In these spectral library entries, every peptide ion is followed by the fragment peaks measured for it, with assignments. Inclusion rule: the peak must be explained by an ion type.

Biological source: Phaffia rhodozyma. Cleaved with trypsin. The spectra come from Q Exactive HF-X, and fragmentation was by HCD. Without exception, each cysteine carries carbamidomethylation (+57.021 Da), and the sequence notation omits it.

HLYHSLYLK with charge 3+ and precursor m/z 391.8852
```
110.071	100.0 = immonium H
129.102	48.2 = y1-H2O
130.086	47.8 = y1-NH3
136.076	60.7 = immonium Y
147.113	38.9 = y1
173.128	10.9 = internal SL-CO
201.123	8.3 = internal SL
223.155	12.7 = a2
242.186	4.0 = y2-H2O
249.160	18.4 = internal LY-CO
251.150	27.6 = b2
260.197	20.9 = y2
273.134	3.7 = internal YH-CO
276.139	32.4 = b4(2+)
277.154	11.4 = internal LY
301.129	5.0 = internal YH
310.650	28.9 = b5-H2O(2+)
319.655	50.1 = b5(2+)
346.176	3.0 = internal SLY-H2O
364.186	14.8 = internal SLY
367.192	41.1 = b6-H2O(2+)
371.715	3.1 = y6-H2O(2+)
376.197	25.0 = b6(2+)
380.721	7.9 = y6(2+)
385.881	28.6 = parent-H2O(3+)
388.162	2.3 = internal YHS
396.203	31.9 = b3-H2O
414.213	24.9 = b3
423.260	17.9 = y3
448.724	8.5 = b7-H2O(2+)
453.248	2.7 = y7-H2O(2+)
457.729	8.3 = b7(2+)
462.253	3.7 = y7(2+)
501.243	4.4 = internal LYHS
514.271	4.6 = b8(2+)
523.277	3.0 = a4
536.344	7.0 = y4
551.271	9.6 = b4
620.294	10.8 = b5-H2O
623.375	17.8 = y5
638.304	11.1 = b5
723.392	2.8 = a6
733.378	9.6 = b6-H2O
751.387	10.8 = b6
760.436	3.4 = y6
886.456	2.3 = a7
896.441	5.2 = b7-H2O
914.451	5.0 = b7
```
Assignment confidence: secure